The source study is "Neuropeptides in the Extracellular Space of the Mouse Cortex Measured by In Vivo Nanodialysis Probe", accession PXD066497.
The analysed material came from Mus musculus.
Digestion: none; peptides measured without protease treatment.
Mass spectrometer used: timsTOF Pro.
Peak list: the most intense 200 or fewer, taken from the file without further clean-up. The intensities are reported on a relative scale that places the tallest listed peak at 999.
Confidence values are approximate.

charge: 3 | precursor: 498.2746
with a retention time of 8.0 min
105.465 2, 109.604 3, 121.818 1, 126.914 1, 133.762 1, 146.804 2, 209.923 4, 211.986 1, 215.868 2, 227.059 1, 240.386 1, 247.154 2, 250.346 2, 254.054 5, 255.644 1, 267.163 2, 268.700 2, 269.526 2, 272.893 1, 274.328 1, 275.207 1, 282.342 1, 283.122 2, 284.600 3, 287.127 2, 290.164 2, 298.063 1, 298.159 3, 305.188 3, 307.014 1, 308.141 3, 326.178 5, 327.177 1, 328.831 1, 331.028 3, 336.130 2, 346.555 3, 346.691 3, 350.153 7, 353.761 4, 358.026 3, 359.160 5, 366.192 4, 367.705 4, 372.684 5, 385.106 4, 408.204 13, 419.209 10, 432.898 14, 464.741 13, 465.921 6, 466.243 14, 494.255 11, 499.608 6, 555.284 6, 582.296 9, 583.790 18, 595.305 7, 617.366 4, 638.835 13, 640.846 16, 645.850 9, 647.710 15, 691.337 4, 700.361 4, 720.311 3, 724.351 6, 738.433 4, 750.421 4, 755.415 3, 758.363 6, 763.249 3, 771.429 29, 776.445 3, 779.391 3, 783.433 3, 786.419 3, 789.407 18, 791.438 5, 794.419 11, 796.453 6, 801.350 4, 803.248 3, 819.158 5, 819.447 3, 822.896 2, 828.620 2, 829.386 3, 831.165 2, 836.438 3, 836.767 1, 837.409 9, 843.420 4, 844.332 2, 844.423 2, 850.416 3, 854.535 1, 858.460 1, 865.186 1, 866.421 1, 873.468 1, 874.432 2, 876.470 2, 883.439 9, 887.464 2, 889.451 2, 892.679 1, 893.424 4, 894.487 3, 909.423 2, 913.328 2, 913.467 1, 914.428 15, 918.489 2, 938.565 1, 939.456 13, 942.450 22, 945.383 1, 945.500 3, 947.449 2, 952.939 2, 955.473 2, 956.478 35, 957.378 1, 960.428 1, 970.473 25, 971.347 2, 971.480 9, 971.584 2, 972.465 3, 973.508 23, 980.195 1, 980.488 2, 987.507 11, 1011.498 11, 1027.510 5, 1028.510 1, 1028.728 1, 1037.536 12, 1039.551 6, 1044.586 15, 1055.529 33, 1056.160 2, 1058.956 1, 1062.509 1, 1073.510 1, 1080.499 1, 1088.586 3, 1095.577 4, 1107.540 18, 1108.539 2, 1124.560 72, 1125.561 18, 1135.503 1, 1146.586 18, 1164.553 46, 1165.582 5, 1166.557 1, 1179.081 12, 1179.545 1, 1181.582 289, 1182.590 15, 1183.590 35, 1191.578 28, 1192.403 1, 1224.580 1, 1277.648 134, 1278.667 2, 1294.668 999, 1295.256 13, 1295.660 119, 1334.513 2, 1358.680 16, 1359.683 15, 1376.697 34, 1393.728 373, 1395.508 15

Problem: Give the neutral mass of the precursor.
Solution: In daltons, 1491.802, from (m/z − 1.00728) × 3.

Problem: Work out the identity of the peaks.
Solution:
- 771.429: y6
- 987.507: y8 +SE
- 494.255: y8 2+
- 1124.560: y9 +H
- 1181.582: y10 +G
- 1294.668: y11 +L
- 1393.728: y12 +V
- 883.439: y7-NH3
- 970.473: y8-NH3
- 1107.540: y9-NH3
- 1164.553: y10-NH3
- 1277.648: y11-NH3
- 638.835: y11-H2O 2+
- 1376.697: y12-NH3
- 971.480: y8-NH3 isotope
- 1108.539: y9-NH3 isotope
- 1125.561: y9 isotope
- 1182.590: y10 isotope
- 1295.660: y11 isotope

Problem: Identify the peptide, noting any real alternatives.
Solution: VVLGHSERRHVFG [firm]

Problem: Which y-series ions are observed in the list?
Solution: y6, y8, y9, y10, y11 and y12.

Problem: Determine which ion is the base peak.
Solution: m/z 1294.668 is y11: the last 11 residues (LGHSERRHVFG), charge 1+.